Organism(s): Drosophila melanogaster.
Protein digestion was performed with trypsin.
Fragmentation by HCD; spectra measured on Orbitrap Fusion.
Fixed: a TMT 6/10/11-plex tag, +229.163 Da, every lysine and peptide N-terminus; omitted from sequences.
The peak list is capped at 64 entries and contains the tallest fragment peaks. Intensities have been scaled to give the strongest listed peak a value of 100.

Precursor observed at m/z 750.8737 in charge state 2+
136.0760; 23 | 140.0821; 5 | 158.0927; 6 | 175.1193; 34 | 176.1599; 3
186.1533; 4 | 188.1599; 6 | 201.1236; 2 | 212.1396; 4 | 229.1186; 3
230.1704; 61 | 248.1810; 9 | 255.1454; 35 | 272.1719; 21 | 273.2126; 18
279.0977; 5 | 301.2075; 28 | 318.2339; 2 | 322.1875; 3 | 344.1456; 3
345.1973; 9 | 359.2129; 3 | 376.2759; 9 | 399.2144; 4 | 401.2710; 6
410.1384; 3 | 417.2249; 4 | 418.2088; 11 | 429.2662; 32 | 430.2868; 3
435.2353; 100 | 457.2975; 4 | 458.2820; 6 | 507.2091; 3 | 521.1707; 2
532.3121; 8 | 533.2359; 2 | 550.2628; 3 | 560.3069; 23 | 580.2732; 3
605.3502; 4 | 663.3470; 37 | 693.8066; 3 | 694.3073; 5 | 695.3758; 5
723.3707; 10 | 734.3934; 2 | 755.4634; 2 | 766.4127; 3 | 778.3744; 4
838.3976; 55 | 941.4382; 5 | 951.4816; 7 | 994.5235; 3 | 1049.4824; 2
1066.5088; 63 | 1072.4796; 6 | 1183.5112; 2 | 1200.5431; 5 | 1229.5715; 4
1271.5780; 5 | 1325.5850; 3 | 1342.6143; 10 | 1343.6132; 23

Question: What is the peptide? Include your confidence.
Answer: AQMYDLDYPR, probability 99%

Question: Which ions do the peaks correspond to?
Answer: Imm-Y (136.0760); y1-NH3 (158.0927); y1 (175.1193); internal DL-CO (201.1236); internal DL (229.1186); tag ion (230.1704); y2-NH3 (255.1454); y2 (272.1719); a1 (273.2126); internal YD (279.0977); b1 (301.2075); internal DLD (344.1456); a2 (401.2710); internal MYD (410.1384); y3-H2O (417.2249); y3-NH3 (418.2088); b2 (429.2662); y3 (435.2353); internal YDLD (507.2091); a3 (532.3121); y4-NH3 (533.2359); y4 (550.2628); b3 (560.3069); y5 (663.3470); a4 (695.3758); b4 (723.3707); y6 (778.3744); b5 (838.3976); y7 (941.4382); b6 (951.4816); b7-NH3 (1049.4824); b7 (1066.5088); y8 (1072.4796); y9-NH3 (1183.5112); y9 (1200.5431); b8 (1229.5715)

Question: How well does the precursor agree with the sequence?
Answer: Compared with the calculated m/z (750.8714), the error amounts to +3.1 ppm.

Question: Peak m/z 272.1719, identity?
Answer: You are looking at y2 at m/z 272.1719, which corresponds to the last 2 residues (PR), charge 1+.